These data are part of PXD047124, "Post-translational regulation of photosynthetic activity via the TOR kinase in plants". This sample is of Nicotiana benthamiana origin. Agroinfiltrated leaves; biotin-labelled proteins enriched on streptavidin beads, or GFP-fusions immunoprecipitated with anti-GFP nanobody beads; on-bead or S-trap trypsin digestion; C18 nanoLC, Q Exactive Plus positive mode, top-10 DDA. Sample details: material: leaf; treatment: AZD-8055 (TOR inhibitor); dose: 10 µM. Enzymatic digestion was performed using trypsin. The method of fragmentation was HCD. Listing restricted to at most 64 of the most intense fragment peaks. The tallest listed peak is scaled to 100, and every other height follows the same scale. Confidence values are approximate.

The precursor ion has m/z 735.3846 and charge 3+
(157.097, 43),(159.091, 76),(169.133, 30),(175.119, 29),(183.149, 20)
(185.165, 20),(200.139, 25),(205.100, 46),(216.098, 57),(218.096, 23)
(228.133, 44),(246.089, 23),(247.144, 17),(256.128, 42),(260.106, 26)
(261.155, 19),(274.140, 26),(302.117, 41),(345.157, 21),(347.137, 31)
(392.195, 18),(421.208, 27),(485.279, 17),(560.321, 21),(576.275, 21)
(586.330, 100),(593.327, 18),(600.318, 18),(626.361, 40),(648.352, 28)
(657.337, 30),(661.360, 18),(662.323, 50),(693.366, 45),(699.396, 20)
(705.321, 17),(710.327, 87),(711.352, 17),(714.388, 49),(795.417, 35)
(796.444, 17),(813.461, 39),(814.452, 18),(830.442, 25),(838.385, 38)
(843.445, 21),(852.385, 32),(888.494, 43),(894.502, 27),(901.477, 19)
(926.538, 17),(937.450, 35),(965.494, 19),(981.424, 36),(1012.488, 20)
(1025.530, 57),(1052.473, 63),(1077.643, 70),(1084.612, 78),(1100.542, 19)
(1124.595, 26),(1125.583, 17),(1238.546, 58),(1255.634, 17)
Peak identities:
- y4, 560.321
- y7, 888.494
- y9, 1084.612
- y12++, 693.366
- b3, 274.140
- b4, 421.208
- y8-H2O++, 485.279
- b3-H2O, 256.128
- immonium W, 159.091
Assignment: SSVFVTPTPGM(ox)PVSQIWVQK - fairly high, 85%
Modified residues: oxidation on M11 | Formula: C101H158N24O29S | Monoisotopic mass: 2203.1347 Da | Error: -1.2 ppm | Intensity explained: 17% | Bonds covered: 6 of 19 | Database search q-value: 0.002 | Precursor neutral mass: 2203.132 Da | Order not shown by the fragments: S1-V3, V5-T8, P9-M11, P12-V13, S14-I16, W17-K20